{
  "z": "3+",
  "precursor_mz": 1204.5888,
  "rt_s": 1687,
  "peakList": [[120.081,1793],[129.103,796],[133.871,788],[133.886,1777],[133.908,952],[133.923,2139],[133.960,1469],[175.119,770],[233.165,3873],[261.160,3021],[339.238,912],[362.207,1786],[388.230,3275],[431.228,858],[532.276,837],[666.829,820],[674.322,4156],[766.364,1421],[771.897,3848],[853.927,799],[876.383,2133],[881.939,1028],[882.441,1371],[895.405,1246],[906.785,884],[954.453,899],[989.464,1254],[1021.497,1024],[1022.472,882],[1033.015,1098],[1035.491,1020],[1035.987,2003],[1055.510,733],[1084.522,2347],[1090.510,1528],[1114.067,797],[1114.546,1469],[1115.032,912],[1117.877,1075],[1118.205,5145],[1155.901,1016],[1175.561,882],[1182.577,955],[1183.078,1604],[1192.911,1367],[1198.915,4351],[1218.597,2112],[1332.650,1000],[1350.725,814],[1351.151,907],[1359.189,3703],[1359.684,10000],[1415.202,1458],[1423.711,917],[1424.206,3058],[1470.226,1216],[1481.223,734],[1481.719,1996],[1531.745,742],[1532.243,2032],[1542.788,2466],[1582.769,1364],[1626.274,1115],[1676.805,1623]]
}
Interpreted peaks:
175.12: y_1
388.23: y_3
674.32: y_6
876.38: y_8
989.46: y_9
1090.51: y_10
1332.65: y_12
666.83: y_12(2+)
1542.79: y_14
771.90: y_14(2+)
881.94: y_16(2+)
1182.58: y_21(2+)
1359.19: y_25(2+)
1423.71: y_26(2+)
1481.22: y_27(2+)
1531.75: y_28(2+)
261.16: b_2
362.21: b_3
766.36: b_7
895.41: b_8
1035.49: b_19(2+)
431.23: b_4-H2O
532.28: b_5-H2O
1359.68: b_25-H2O(2+)
233.17: a_2
1198.92: prec-NH3(3+)
339.24: internal-PLK
120.08: F immonium
882.44: y_16(2+) M+1
1035.99: b_19(2+) M+1
1183.08: y_21(2+) M+1
1481.72: y_27(2+) M+1
1532.24: y_28(2+) M+1
Rank 1: FLTSTTDEPGKAHYGMIGYPLKNTLSDNGDVNR
Match probability: 98%
Formula: C157H243N43O53S | Calculated mass: 3610.7362 Da | Precursor neutral mass: 3610.745 Da | Order not shown by the fragments: F1-L2, S4-T5, P9-A12, H13-I17, G18-Y19, P20-L21, K22-N23, S26-D27, N28-D30, V31-N32

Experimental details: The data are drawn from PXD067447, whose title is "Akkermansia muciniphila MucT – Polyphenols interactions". Material from Akkermansia muciniphila ATCC BAA-835 was analysed. Recorded for this sample: strain: MucT (ATCC BAA-835); material: cells; medium: basal medium; treatment: vehicle control; time: 21 h. Enzyme used for proteolysis: trypsin. The measurements used Orbitrap Exploris 480 as the mass spectrometer and HCD for fragmentation.